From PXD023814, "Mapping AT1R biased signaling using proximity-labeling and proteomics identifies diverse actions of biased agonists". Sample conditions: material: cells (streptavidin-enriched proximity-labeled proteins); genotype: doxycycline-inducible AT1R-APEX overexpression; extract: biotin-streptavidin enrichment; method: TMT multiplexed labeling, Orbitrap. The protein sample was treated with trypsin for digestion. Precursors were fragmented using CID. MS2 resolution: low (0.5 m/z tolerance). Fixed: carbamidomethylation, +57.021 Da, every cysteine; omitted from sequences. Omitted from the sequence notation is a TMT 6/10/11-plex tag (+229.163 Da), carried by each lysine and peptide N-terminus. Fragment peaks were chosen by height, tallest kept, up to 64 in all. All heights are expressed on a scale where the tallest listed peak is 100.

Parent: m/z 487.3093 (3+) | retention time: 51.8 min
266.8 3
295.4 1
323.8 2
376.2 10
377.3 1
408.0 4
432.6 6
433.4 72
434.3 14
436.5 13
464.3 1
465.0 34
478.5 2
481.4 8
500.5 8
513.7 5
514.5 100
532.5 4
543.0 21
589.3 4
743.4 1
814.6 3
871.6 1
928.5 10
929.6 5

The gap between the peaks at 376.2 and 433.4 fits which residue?
They sit 57.2 apart, and that matches glycine (G) (residue mass 57.0).

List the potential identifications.
LVMLGAGGVGK (prob. 99%)

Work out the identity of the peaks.
514.5 [b9++]; 433.4 [y2+]; 465.0 [b8++]; 543.0 [b10++]; 434.3 [y2+ iso1]; 436.5 [b7++]; 376.2 [y1+]; 928.5 [b8+]; 481.4 [parent-H2O+++]; 929.6 [b8+ iso1]; 408.0 [b6++]; 532.5 [y3+]; 589.3 [y4+]; 266.8 [y3++]; 814.6 [b6+]; 323.8 [y5++]; 871.6 [b7+]; 377.3 [y1+ iso1]; 743.4 [b5+]

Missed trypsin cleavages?
None.

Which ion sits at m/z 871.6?
The peak at m/z 871.6 is the ion b7+, which here means the first 7 residues (LVMLGAG), charge 1+.

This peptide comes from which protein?
GTP-binding protein Rit1 (RIT1, Q92963), residues 24 to 34.